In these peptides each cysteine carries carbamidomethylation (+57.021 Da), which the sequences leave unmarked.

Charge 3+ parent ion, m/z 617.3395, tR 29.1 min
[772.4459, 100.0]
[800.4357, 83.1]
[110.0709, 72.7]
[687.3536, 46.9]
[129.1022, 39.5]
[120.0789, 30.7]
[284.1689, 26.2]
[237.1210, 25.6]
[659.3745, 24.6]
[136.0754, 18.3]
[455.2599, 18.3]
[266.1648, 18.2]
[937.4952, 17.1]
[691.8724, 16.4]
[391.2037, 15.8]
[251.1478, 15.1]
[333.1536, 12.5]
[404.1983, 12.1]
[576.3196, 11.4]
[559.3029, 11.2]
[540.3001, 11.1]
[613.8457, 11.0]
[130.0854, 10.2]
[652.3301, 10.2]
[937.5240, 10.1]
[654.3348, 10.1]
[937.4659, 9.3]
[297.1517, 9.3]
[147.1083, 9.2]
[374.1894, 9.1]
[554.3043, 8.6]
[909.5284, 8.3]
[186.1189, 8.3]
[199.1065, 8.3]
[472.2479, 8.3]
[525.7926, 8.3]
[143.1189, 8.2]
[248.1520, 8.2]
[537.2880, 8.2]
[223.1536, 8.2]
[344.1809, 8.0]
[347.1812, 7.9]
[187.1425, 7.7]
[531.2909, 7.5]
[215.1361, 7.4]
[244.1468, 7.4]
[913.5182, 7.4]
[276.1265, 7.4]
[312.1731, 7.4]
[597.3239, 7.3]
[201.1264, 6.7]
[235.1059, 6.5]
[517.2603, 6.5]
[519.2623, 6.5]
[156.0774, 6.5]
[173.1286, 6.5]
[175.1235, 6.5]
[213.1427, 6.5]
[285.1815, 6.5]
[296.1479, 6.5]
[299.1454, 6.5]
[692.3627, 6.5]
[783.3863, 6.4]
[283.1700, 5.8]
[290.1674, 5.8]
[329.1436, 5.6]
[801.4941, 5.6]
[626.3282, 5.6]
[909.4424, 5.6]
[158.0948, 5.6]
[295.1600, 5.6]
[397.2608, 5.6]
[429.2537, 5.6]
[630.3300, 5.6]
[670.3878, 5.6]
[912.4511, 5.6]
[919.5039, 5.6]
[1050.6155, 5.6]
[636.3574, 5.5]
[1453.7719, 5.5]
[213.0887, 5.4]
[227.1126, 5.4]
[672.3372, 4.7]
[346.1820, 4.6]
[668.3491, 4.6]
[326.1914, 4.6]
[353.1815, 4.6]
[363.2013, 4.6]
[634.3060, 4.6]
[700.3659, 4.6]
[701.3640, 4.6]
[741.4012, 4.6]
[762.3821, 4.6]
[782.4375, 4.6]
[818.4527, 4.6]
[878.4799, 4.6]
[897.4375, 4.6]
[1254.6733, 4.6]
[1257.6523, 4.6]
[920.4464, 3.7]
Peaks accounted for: y2 +HK at 284.17, y3 +L at 397.26, y8 at 913.52, b2 +FS at 235.11, b3 +R at 391.20, b5 +PA at 559.30, b6 +Q at 687.35, b6^2 at 344.18, b7 +L at 800.44, b8 +H at 937.50, b9^2 +I at 525.79, b10^2 +G at 554.30, b11 +F at 1254.67, b12^2 +Q at 691.87, b13 +A at 1453.77, y1-H2O at 129.10, y1-NH3 at 130.09, y5-NH3^2 at 290.17, b7-H2O at 782.44, a7 at 772.45, int(PAQ) at 297.15, int(GFQ) at 333.15, imm(H) at 110.07, imm(F) at 120.08
Top candidate: FSRPAQLHIGFQALHK
Estimated probability: 0.90
Could also be: nothing close
Precursor mass error: -7.8 ppm
Backbone bonds with an ion: 12 of 15
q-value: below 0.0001
Protein match: Ubiquitin-like modifier-activating enzyme 1 (UBA1, Q29504)
Taxon: Oryctolagus cuniculus
Order not fixed by the main ion series: F1-S2, P4-A5, H15-K16

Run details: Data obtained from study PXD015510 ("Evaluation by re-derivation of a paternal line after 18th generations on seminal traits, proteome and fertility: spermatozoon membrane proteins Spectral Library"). The sample material stems from Oryctolagus cuniculus cuniculus. Sample conditions: strain: paternal line R; material: spermatozoa. Enzyme: trypsin. Tandem mass spectra were obtained on TripleTOF 5600.